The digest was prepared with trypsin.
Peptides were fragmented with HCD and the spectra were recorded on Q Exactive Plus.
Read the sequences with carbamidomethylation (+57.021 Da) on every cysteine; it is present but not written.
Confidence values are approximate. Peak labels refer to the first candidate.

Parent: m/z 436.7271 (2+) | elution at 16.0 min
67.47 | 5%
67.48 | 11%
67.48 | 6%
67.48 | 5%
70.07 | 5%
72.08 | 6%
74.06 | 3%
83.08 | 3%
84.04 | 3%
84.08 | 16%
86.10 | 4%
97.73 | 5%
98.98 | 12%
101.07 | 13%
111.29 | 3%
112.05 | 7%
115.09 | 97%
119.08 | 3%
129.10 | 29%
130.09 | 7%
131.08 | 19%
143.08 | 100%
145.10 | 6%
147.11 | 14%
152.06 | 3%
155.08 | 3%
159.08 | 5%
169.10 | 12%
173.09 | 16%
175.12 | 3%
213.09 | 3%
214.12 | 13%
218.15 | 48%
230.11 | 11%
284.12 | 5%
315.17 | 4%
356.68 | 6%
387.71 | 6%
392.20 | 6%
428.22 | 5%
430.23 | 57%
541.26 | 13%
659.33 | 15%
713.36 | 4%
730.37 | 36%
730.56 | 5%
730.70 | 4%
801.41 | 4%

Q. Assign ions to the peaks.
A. 70.07: immonium P; 74.06: immonium T; 84.04: immonium Q-NH3; 84.08: immonium K-NH3; 101.07: immonium Q; 115.09: a2; 129.10: y1-H2O; 130.09: y1-NH3; 143.08: b2; 145.10: internal AT-CO; 147.11: y1; 155.08: internal AT-H2O; 173.09: internal AT; 213.09: internal PD; 214.12: b3; 218.15: y2; 230.11: internal TQ; 284.12: internal PDA; 315.17: b4; 356.68: y7-H2O++; 392.20: y8-H2O++; 430.23: y4; 541.26: y5-NH3; 659.33: y6; 730.37: y7; 801.41: y8

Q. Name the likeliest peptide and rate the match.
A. AAATQPDAK, probability 99%